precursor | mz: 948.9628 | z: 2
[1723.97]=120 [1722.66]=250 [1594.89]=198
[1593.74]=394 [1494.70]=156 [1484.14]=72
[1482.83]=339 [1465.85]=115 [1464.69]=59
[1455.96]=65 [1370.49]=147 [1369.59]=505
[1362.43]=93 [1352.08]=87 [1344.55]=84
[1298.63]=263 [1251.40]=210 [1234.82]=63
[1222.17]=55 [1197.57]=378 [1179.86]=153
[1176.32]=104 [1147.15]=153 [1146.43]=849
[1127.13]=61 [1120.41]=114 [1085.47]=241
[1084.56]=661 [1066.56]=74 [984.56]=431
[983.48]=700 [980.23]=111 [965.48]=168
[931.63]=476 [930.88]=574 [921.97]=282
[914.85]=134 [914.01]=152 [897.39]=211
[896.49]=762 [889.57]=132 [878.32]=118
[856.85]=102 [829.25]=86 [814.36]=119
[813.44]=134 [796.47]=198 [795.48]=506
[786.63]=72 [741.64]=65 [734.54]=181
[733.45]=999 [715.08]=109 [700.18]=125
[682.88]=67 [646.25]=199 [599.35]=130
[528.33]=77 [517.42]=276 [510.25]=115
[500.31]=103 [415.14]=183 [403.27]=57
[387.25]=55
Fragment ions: 403.27 [y3], 517.42 [y4], 646.25 [y5], 733.45 [y6], 896.49 [y7], 983.48 [y8], 1084.56 [y9], 1197.57 [y10], 1298.63 [y11], 1369.59 [y12], 1482.83 [y13], 415.14 [b4], 528.33 [b5], 599.35 [b6], 700.18 [b7], 813.44 [b8], 1251.40 [b12], 1494.70 [b14], 1593.74 [b15], 1722.66 [b16], 878.32 [y7-H2O], 965.48 [y8-H2O], 1066.56 [y9-H2O], 1464.69 [y13-H2O], 510.25 [b5-H2O], 795.48 [b8-H2O], 1146.43 [b11-H2O], 387.25 [a4], 500.31 [a5 or y4-NH3], 734.54 [y6 isotope], 796.47 [b8-H2O isotope], 897.39 [y7 isotope], 984.56 [y8 isotope], 1085.47 [y9 isotope], 1370.49 [y12 isotope], 1594.89 [b15 isotope]
Best candidate: [+42.0106]-DSGIIATLTSYSENVER
Probability correct: 0.85
Could also be: none found
PTMs: acetylation on the N-terminus
Formula: C80H129N21O32
Calculated monoisotopic mass: 1895.9113 Da
Explained intensity: 73%
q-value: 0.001
From protein: Protein TANC2 (TANC2, Q9HCD6)
Neutral mass: 1895.911 Da
Residues the ladder does not order: D1-I4

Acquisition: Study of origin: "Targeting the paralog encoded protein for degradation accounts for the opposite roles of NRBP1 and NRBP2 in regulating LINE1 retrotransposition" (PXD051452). The sample was prepared from Homo sapiens. Sample conditions: strain: MCF-7; material: cells; extract: immunoprecipitate, in-gel trypsin digest. The digesting enzyme was trypsin. Expect fragment mass errors of up to 0.5 m/z.